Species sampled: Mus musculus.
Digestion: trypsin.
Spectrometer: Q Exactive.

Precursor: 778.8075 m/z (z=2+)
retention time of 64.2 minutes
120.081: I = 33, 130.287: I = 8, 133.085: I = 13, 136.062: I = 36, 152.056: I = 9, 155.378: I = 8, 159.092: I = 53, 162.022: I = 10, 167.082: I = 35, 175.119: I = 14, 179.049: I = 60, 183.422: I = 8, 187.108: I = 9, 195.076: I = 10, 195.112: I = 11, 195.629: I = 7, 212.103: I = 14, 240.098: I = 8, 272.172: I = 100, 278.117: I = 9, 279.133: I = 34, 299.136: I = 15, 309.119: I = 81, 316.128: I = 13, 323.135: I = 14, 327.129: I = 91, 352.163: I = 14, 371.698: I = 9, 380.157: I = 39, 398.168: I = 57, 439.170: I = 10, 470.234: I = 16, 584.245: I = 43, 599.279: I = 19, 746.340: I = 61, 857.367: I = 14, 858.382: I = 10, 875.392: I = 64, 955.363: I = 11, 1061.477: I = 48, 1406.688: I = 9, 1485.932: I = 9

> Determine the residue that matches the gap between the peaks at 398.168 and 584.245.
Gap: 186.077 | Match: tryptophan (W) | Residue mass: 186.079

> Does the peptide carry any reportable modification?
Yes, modified as follows: cyclisation to pyroglutamate on the N-terminus and phosphorylation on S10.

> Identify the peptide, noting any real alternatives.
[Gln->pyro-Glu]-QNTAWEFEES[Phospho]PR
Confidence in the match: very high, 99%

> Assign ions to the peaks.
175.119 = y1, 272.172 = y2, 439.170 = y3, 327.129 = b3, 398.168 = b4, 584.245 = b5, 470.234 = y4-98, 599.279 = y5-98, 746.340 = y6-98, 875.392 = y7-98, 955.363 = y7-18, 1061.477 = y8-98, 309.119 = b3-18, 380.157 = b4-18, 299.136 = a3, 316.128 = WE internal, 120.081 = immonium F, 159.092 = immonium W

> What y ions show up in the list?
y1, y2 and y3.

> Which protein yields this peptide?
Trinucleotide repeat-containing gene 6C protein (Tnrc6c, Q3UHC0), residues 456 to 467.

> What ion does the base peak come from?
The signal at m/z 272.172 is annotated y2: the last 2 residues (PR), charge 1+.

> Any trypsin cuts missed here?
No missed sites.